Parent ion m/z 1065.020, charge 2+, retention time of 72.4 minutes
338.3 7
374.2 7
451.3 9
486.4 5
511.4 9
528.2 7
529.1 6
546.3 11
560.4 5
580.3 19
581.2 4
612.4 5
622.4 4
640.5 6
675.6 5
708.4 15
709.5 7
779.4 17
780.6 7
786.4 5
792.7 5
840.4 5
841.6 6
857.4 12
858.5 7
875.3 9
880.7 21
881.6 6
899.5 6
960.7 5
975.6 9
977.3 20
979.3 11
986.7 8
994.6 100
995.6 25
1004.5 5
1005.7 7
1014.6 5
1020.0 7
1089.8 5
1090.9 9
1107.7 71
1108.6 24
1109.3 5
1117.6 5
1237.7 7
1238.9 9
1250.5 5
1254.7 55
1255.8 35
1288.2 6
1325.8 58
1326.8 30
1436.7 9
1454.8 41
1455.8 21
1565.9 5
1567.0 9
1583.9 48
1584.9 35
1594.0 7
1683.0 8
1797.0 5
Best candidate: TAC[+57.0215]NVEEAFINTAKEIYR
Reliability: confident
Calculated monoisotopic mass: 2128.0259 Da
Explained intensity: 81%
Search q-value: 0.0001
Protein: RAB2B, member RAS onco family (RAB2B, A0A8D0MP41)
Taxon: Sus scrofa
Labelled peaks:
y2 338.3
y3 451.3
y4 580.3
y5 708.4
y6 779.4
y7 880.7
y8 994.6
y9 1107.7
y10 1254.7
y11 1325.8
y12 1454.8
y13 1583.9
y14 1683.0
y15 1797.0
y16^2 979.3
y17^2 1014.6
b5 546.3
b8 875.3
y9-H2O 1089.8
y10-NH3 1237.7
y12-H2O 1436.7
y13-H2O 1565.9
y17-H2O^2 1005.7
b5-H2O 528.2
b7-H2O 786.4
b8-H2O 857.4
b9-H2O 1004.5
b10-H2O 1117.6
y4+i 581.2
y5+i 709.5
y6+i 780.6
y7+i 881.6
y8+i 995.6
y9+i 1108.6
y10+i 1255.8
y11+i 1326.8
y12+i 1455.8
y13+i 1584.9

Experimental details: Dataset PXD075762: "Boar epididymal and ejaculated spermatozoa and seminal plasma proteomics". Source organism: Sus scrofa domesticus. Sample conditions: strain: Pietrain; material: epididymal spermatozoa; health: mature fertile; fraction: gel band 14; extract: SDS extraction, SDS-PAGE in-gel tryptic digest. Peptides were produced with trypsin as the protease. Precursors were fragmented using CID; instrument: LTQ Orbitrap Velos. Expect fragment mass errors of up to 0.5 m/z.